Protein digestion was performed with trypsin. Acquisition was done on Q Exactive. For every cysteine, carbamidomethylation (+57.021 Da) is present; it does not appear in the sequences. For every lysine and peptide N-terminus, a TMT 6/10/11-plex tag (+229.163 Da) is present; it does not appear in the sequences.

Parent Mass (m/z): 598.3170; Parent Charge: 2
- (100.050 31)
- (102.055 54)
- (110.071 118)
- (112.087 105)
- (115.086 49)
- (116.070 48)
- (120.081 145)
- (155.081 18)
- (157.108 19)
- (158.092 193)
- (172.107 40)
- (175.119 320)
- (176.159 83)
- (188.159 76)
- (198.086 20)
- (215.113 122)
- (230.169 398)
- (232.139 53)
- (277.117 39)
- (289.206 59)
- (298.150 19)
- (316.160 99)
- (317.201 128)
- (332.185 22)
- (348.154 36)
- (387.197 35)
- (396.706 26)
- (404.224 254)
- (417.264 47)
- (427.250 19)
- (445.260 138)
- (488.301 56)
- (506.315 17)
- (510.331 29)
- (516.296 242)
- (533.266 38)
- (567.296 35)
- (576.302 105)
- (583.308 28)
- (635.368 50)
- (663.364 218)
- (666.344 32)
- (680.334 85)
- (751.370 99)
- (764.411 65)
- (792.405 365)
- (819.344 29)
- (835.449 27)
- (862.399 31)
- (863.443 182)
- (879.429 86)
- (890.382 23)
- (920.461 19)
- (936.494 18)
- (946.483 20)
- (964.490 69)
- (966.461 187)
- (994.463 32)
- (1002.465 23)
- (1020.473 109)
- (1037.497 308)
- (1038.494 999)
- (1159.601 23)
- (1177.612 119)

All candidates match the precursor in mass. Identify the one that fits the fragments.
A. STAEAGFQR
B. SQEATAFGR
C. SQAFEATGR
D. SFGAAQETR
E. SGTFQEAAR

(C)
b and y ions with a match: 3 for A, 7 for B, 14 for C, 6 for D and 3 for E.

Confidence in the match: very strong
Peak labels: 175.119 = y1, 232.139 = y2, 404.224 = y4, 533.266 = y5, 680.334 = y6, 751.370 = y7, 879.429 = y8, 317.201 = b1, 445.260 = b2, 516.296 = b3, 663.364 = b4, 792.405 = b5, 863.443 = b6, 964.490 = b7, 157.108 = y1-H2O, 158.092 = y1-NH3, 215.113 = y2-NH3, 316.160 = y3-NH3, 387.197 = y4-NH3, 862.399 = y8-NH3, 427.250 = b2-H2O, 946.483 = b7-H2O, 289.206 = a1, 417.264 = a2, 488.301 = a3, 635.368 = a4, 764.411 = a5, 835.449 = a6, 936.494 = a7, 277.117 = FE internal, 348.154 = AFE internal, 102.055 = immonium E, 112.087 = immonium R-NH3, 120.081 = immonium F, 230.169 = cleaved tag